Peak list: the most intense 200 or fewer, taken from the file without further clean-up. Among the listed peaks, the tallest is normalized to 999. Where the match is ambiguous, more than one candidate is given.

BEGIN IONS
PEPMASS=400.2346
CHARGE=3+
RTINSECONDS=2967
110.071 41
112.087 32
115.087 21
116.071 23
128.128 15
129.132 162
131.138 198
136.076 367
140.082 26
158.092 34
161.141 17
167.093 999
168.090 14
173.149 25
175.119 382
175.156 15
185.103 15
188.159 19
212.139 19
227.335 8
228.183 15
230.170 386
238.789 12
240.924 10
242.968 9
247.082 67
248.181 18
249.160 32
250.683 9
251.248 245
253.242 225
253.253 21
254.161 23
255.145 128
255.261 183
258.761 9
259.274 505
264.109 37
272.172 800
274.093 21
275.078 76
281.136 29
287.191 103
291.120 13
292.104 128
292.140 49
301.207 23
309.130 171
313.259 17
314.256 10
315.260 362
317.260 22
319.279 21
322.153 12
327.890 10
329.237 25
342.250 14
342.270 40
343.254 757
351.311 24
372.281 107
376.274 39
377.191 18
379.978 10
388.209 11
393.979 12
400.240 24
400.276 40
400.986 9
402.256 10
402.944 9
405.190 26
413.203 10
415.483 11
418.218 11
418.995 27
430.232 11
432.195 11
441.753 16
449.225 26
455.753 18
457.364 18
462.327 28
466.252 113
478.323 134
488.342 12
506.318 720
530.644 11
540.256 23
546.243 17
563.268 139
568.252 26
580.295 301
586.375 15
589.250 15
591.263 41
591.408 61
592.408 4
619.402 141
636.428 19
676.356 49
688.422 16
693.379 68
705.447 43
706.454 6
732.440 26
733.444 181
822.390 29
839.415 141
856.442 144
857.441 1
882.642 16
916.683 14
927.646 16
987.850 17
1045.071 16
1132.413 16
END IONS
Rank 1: (tmt)-IYINH(cam)PR (confidence 90%)
Modified residues: a TMT 6/10/11-plex tag on the N-terminus and carbamidomethylation on H5
Monoisotopic mass: 1197.6821 Da
Precursor mass error: -0.1 ppm
Stretches of unproven order: none
Explained peaks: 175.12 -> y1; 272.17 -> y2; 466.25 -> y3; 580.30 -> y4; 693.38 -> y5; 856.44 -> y6; 343.25 -> b1; 506.32 -> b2; 619.40 -> b3; 733.44 -> b4; 158.09 -> y1-NH3; 254.16 -> y2-H2O; 255.15 -> y2-NH3; 449.23 -> y3-NH3; 563.27 -> y4-NH3; 676.36 -> y5-NH3; 839.42 -> y6-NH3; 455.75 -> b5-NH3 2+; 315.26 -> a1; 478.32 -> a2; 591.41 -> a3; 705.45 -> a4; 281.14 -> int. NH(cam)-CO; 292.14 -> int. H(cam)P; 309.13 -> int. NH(cam); 110.07 -> immonium H; 112.09 -> immonium R-NH3; 136.08 -> immonium Y; 230.17 -> intact tag; 128.13 -> reporter ion; 129.13 -> reporter ion; 131.14 -> reporter ion; 592.41 -> a3 13C; 706.45 -> a4 13C; 857.44 -> y6 13C

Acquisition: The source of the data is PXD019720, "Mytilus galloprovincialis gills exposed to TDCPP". The sample was obtained from Mytilus galloprovincialis. Recorded for this sample: run type: fraction series; material: gills; mixed conditions: control, solvent control (acetone) and TDCPP 10 µg/L at 7 and 28 days; extract: high pH reversed-phase peptide fraction; fraction: fraction 6. Protease for the digest: trypsin. Data were collected on LTQ Orbitrap Elite.